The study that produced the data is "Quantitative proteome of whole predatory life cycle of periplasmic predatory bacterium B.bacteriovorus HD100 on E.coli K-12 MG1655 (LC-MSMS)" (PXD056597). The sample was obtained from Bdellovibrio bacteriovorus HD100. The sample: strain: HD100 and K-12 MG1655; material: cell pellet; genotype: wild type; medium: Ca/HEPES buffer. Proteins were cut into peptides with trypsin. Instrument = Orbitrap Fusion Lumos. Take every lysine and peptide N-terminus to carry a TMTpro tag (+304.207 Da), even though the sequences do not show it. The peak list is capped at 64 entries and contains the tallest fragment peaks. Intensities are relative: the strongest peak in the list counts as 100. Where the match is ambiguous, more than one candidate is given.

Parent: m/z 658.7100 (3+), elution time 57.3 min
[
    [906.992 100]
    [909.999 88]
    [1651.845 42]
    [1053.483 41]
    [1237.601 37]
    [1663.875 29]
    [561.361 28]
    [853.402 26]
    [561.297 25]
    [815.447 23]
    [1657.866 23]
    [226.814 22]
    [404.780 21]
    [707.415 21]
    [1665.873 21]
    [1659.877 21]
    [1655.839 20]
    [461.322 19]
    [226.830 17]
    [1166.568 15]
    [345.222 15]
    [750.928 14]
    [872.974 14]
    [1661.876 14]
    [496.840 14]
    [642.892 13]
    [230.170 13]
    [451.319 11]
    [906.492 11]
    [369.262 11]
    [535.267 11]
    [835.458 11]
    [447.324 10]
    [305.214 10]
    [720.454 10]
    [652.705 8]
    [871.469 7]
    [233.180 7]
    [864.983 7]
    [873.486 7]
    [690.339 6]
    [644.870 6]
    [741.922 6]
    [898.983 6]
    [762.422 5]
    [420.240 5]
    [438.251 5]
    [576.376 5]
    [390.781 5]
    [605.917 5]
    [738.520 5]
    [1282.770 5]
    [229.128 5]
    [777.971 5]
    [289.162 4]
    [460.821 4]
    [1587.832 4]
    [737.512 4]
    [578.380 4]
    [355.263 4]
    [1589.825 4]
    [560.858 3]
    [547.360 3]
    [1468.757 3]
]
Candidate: KAIAEYESEVAR
P(correct): 99%
Calculated monoisotopic mass: 1973.1079 Da; Explained intensity: 38%; Backbone bonds with an ion: 10 of 11; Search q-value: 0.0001; Source protein: Uncharacterized protein (Bd2697, Q6MJS2); Residues: 325-336; Taxon: Bdellovibrio bacteriovorus; Observed mass: 1973.108 Da; Order not fixed by the main ion series: A11-R12
Marked peaks:
  229.13 y2-NH3
  305.21 whole tag
  345.22 y3
  369.26 b1(2+)
  404.78 b2(2+)
  461.32 b3(2+)
  496.84 b4(2+)
  561.30 y5
  561.36 b5(2+)
  642.89 b6(2+)
  652.71 precursor-H2O(3+)
  690.34 y6
  707.42 b7(2+)
  737.51 b1
  741.92 b8-H2O(2+)
  750.93 b8(2+)
  815.45 b9(2+)
  853.40 y7
  864.98 b10(2+)
  1053.48 y9
  1166.57 y10
  1237.60 y11